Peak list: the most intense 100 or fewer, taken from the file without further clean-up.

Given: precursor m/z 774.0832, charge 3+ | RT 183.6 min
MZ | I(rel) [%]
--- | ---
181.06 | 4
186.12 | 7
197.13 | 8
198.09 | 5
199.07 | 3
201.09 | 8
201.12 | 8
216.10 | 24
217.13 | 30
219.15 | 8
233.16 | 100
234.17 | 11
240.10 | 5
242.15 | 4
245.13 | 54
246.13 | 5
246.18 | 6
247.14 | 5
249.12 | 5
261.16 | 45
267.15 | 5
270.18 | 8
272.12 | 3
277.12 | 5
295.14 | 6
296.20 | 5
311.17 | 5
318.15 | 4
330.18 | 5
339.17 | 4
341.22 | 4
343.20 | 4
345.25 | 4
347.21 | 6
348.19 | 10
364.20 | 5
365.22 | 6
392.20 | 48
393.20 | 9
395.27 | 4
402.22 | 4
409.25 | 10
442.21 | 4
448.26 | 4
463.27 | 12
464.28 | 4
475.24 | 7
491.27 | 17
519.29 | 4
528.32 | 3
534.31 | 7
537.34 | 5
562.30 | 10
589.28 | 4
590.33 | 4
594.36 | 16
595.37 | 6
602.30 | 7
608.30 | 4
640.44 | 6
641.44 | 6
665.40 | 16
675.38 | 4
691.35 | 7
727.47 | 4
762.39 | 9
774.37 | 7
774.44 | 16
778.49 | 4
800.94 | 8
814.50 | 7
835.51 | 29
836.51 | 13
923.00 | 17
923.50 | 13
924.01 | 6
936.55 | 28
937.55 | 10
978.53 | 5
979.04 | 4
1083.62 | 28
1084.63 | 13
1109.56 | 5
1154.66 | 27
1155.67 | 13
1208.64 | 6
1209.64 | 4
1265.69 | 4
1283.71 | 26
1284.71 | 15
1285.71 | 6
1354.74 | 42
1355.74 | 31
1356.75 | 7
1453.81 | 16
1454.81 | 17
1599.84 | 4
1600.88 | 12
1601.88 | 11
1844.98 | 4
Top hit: FLSQPFFVAEAFTGLAGKYVK - secure, 99%
PTMs: none; Formula: C114H166N24O28; Theoretical neutral mass: 2319.2303 Da; Matched intensity: 79%; Bonds covered: 17 of 20; Protein match: ATP synthase subunit beta 2 (atpD2, Q8KAC9); Residues: 402-422; Protein's organism: Chlorobaculum tepidum; Neutral mass: 2319.228 Da
Labelled peaks:
246.18 y(2)+
409.25 y(3)+
537.34 y(4)+
594.36 y(5)+
665.40 y(6)+
778.49 y(7)+
835.51 y(8)+
936.55 y(9)+
1083.62 y(10)+
1154.66 y(11)+
1283.71 y(12)+
1354.74 y(13)+
1453.81 y(14)+
1600.88 y(15)+
800.94 y(15)++
923.00 y(17)++
261.16 b(2)+
348.19 b(3)+
1265.69 y(12)-H2O+
330.18 b(3)-H2O+
233.16 a(2)+
186.12 int GK
198.09 int SQ-H2O
201.09 int AE
201.12 int LS
216.10 int SQ
217.13 int PF-CO
219.15 int FV-CO
242.15 int GLA
245.13 int PF
247.14 int FV
249.12 int FT
267.15 int FF-CO
272.12 int AEA
295.14 int FF
343.20 int TGLA
392.20 int PFF
448.26 int GKYV
491.27 int PFFV
562.30 int PFFVA
691.35 int PFFVAE
234.17 a(2)+ M+1
246.13 int PF M+1
393.20 int PFF M+1
595.37 y(5)+ M+1
836.51 y(8)+ M+1
923.50 y(17)++ M+1
924.01 y(17)++ M+2
1084.63 y(10)+ M+1
1155.67 y(11)+ M+1
1284.71 y(12)+ M+1
1285.71 y(12)+ M+2
1355.74 y(13)+ M+1
1356.75 y(13)+ M+2
1454.81 y(14)+ M+1
1601.88 y(15)+ M+1

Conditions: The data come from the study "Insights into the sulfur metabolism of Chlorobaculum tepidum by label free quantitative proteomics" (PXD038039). The sample was obtained from Chlorobaculum tepidum TLS. The sample: material: whole cell lysate; time: 40 hours post incubation. The peptides come from proteins digested with trypsin. The spectra were recorded with HCD fragmentation.